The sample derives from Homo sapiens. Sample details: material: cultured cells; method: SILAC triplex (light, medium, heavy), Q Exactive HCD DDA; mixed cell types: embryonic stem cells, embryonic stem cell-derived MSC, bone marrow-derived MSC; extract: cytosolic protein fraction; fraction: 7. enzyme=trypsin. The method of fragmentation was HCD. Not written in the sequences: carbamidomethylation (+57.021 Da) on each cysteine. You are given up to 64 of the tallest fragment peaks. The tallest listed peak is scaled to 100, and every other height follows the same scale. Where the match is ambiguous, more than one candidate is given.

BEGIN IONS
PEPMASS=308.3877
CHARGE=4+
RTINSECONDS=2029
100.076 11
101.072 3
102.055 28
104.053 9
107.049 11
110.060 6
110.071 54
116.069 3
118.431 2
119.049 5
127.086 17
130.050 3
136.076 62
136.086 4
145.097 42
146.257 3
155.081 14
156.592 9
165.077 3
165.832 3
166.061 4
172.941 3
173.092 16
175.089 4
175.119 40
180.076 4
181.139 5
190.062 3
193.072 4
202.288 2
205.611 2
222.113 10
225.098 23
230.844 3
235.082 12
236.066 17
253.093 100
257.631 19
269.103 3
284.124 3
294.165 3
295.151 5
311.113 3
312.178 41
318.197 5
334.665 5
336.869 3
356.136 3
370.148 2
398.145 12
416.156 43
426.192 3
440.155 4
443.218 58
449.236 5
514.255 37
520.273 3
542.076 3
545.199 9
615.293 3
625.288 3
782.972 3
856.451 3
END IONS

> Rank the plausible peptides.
{"DHYEATAMHR": "secure"}

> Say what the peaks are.
y1+	175.119
y2+	312.178
y2++	156.592
y3+	443.218
y3++	222.113
y4+	514.255
y4++	257.631
b2+	253.093
b3+	416.156
b4+	545.199
y2-H2O+	294.165
y2-NH3+	295.151
y3-NH3+	426.192
y6-H2O++	334.665
b2-H2O+	235.082
b3-H2O+	398.145
a2+	225.098
int(AT-CO)	145.097
int(AT-H2O)	155.081
int(AT)	173.092
immonium E	102.055
immonium M	104.053
immonium H	110.071
immonium Y	136.076